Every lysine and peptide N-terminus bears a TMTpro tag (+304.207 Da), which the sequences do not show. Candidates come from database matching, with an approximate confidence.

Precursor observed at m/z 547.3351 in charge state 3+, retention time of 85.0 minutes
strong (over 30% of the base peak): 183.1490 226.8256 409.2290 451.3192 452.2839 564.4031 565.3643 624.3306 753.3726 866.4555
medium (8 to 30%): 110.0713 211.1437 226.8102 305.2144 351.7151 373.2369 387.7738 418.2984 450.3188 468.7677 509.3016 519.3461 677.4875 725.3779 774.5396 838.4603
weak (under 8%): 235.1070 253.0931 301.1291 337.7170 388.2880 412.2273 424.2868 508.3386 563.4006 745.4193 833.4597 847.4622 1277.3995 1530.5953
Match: FGDELPILK
Chance of being right: 0.99
Competing matches: none
Modifications: only the fixed ones
Monoisotopic mass: 1638.9842 Da
Mass error: -0.4 ppm
Intensity explained: 59%
Cleavages seen: 8 of 8
Species: Bdellovibrio bacteriovorus
Order not fixed by the main ion series: none
Fragment matches:
183.1490: internal LP-CO
211.1437: internal LP
305.2144: intact tag
387.7738: y4(2+)
424.2868: a1
451.3192: y1
452.2839: b1
509.3016: b2
564.4031: y2
624.3306: b3
677.4875: y3
725.3779: a4
753.3726: b4
774.5396: y4
838.4603: a5
866.4555: b5

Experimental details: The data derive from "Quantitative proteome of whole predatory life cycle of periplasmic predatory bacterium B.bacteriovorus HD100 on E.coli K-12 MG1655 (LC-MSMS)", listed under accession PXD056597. Organism of origin: Bdellovibrio bacteriovorus HD100. Recorded for this sample: strain: HD100 and K-12 MG1655; material: cell pellet; genotype: wild type; medium: Ca/HEPES buffer. The peptides come from proteins digested with trypsin. Mass spectrometer: Orbitrap Fusion Lumos.